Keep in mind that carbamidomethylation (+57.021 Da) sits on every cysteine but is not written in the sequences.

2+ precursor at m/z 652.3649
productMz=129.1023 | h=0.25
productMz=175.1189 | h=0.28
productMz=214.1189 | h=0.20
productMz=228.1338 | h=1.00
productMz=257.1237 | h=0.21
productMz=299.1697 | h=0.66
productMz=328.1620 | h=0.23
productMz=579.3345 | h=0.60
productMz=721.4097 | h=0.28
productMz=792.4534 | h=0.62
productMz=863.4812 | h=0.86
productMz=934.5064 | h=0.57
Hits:
1) LNAAAAAAAPHGLR, confident, 99%
Modified residues: none; Chemical formula: C56H94N20O16; Calculated mass: 1302.7157 Da; Matched intensity: 86%; Neutral mass: 1302.715 Da; Order not fixed by the main ion series: L1-N2, P10-L13
Peak identities: 175.12 -> y1, 214.12 -> int. AAA, 228.13 -> b2, 257.12 -> int. NAA, 299.17 -> b3, 328.16 -> int. NAAA, 579.33 -> y5, 721.41 -> y7, 792.45 -> y8, 863.48 -> y9

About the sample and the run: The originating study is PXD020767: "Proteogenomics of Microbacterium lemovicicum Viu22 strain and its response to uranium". The sample was obtained from Microbacterium sp. LEw-1055. Experimental condition: strain: Viu22. The protein sample was treated with trypsin for digestion. Data were collected on Q Exactive HF.